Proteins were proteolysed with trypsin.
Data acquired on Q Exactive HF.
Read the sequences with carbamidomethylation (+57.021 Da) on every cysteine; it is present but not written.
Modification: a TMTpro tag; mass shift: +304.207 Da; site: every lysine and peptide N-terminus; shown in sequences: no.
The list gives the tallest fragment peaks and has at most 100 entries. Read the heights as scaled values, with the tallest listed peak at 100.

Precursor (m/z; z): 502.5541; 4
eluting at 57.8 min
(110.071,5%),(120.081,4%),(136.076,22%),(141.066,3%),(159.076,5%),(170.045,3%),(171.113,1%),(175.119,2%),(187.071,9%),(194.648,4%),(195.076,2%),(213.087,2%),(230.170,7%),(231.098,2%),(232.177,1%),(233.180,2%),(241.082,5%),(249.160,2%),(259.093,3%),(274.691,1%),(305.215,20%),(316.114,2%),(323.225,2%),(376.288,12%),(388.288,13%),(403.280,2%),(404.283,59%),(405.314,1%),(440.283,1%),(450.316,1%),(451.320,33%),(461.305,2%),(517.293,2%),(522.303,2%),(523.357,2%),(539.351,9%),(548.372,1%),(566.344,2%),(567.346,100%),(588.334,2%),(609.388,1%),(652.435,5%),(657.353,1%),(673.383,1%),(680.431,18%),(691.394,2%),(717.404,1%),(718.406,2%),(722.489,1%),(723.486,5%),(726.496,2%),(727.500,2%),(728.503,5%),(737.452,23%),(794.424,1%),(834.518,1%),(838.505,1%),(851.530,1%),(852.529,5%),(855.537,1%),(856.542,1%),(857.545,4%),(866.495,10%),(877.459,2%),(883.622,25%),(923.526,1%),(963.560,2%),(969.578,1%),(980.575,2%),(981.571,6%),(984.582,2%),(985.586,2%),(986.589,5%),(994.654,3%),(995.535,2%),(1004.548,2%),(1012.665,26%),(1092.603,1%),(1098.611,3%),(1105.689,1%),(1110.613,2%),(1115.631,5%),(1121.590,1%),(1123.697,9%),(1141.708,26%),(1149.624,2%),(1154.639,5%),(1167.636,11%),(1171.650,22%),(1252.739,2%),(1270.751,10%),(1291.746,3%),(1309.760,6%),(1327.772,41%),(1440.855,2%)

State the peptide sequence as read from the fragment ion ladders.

The precursor at m/z 502.5541 with charge 4+ has a neutral mass of 2006.187 Da.

y series | from C-terminus | start H2O + H+ (19.018):
y1 451.320: +432.302 = K(+304.21)
y2 883.622: +432.302 = K(+304.21)
y3 1012.665: +129.043 = E
y4 1141.708: +129.043 = E
y5 1270.751: +129.043 = E
y6 1327.772: +57.021 = G
y7 1440.855: +113.083 = L/I
Going from the last y ion to the whole peptide (MH+): 566.34 = a gap that may be V + Y, after taking off the terminal +304.21 (this step gives no order)

b series, N-terminal residue first, counted from a proton (1.007):
b1 404.283: +403.276 = V with the terminal +304.21
b2 567.346: +163.063 = Y
b3 680.431: +113.085 = L/I
b4 737.452: +57.021 = G
b5 866.495: +129.043 = E
b6 995.535: +129.040 = E
Remainder from the last b ion to MH+ minus water: 993.65 = a gap, not read here

The matched peptide reads VYIGEEEKK and has a calculated mass of 2006.187 Da. The ladders do not distinguish L from I.

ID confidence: 99%
Fragment assignments: 136.076 (immonium Y), 159.076 (int(GE-CO)), 171.113 (int(IG)), 187.071 (int(GE)), 231.098 (int(EE-CO)), 241.082 (int(EE-H2O)), 259.093 (int(EE)), 305.215 (tag ion), 316.114 (int(GEE)), 376.288 (a1), 404.283 (b1), 451.320 (y1), 539.351 (a2), 567.346 (b2), 652.435 (a3), 673.383 (int(EEK-H2O)), 680.431 (b3), 691.394 (int(EEK)), 737.452 (b4), 838.505 (a5), 866.495 (b5), 883.622 (y2), 994.654 (y3-H2O), 995.535 (b6), 1012.665 (y3), 1123.697 (y4-H2O), 1141.708 (y4), 1252.739 (y5-H2O), 1270.751 (y5), 1309.760 (y6-H2O), 1327.772 (y6), 1440.855 (y7)